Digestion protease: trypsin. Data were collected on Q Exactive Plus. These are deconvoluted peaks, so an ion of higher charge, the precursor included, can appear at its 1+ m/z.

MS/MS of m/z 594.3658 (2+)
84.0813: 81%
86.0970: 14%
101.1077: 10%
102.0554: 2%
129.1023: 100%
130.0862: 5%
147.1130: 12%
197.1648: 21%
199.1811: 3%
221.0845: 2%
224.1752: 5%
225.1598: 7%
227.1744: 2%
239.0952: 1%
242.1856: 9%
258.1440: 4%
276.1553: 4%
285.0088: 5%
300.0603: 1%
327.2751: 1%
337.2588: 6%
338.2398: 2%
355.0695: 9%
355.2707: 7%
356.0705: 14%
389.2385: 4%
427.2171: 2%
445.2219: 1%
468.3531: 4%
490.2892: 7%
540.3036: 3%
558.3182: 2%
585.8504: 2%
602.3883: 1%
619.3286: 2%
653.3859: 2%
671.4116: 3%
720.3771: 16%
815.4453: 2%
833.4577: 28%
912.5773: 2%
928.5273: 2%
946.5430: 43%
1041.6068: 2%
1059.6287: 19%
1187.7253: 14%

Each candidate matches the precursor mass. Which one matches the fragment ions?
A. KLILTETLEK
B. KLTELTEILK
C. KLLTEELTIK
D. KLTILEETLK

A; KLILTETLEK. Per candidate, the matched b and y ions number 13 for A, 7 for B, 8 for C and 8 for D.

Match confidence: 99%
Annotation: 147.11 is y1; 276.16 is y2; 389.24 is y3; 490.29 is y4; 619.33 is y5; 720.38 is y6; 833.46 is y7; 946.54 is y8; 1059.63 is y9; 242.19 is b2; 355.27 is b3; 468.35 is b4; 912.58 is b8; 129.10 is y1-H2O; 130.09 is y1-NH3; 258.14 is y2-H2O; 815.45 is y7-H2O; 928.53 is y8-H2O; 224.18 is b2-H2O; 225.16 is b2-NH3; 337.26 is b3-H2O; 338.24 is b3-NH3; 101.11 is a1; 327.28 is a3; 585.85 is parent-NH3²⁺; 1187.73 is parent; 199.18 is LI-CO internal; 227.17 is LI internal; 84.08 is imm(K-NH3); 86.10 is imm(L/I); 102.06 is imm(E)